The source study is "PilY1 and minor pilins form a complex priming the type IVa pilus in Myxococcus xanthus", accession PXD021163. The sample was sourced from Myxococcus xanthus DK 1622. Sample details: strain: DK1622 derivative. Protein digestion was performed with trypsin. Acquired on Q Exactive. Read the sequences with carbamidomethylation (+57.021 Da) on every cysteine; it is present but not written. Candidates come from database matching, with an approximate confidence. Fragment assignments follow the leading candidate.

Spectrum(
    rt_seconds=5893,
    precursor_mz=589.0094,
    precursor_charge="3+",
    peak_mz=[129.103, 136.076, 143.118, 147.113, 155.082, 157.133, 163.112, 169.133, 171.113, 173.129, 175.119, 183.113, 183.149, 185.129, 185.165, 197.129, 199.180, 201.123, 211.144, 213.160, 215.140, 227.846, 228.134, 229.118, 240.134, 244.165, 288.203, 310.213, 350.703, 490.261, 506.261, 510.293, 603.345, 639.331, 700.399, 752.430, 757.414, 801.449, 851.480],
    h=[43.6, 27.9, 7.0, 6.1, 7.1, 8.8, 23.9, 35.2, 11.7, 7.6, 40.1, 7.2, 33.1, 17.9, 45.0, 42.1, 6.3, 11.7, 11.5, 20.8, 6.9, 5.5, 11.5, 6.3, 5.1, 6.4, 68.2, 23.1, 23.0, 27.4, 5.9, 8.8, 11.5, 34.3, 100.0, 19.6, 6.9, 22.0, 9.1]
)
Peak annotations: y1 at 175.12; y2 at 288.20; y4 at 490.26; y5 at 603.35; y6 at 700.40; y6(2+) at 350.70; y7 at 801.45; b2 at 213.16; b3 at 310.21; b8 at 851.48; a2 at 185.17; int LA-CO at 157.13; int PV-CO at 169.13; int IS-CO at 173.13; int IS-H2O at 183.11; int LP-CO at 183.15; int LA at 185.13; int PV at 197.13; int IS at 201.12; int LP at 211.14; int IT at 215.14; int DL at 229.12; int PVLAE at 510.29; int PVLAEE at 639.33
What it could be:
1. VLPVLAEEITPISDLR 99%
PTMs: none
Elemental formula: C80H137N19O25
Monoisotopic mass: 1764.0033 Da
Explained intensity: 76%
Backbone bonds with an ion: 9 of 15
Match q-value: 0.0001
From protein: xanthine dehydrogenase (MXAN_3143, Q1D7M7)
Observed mass: 1764.006 Da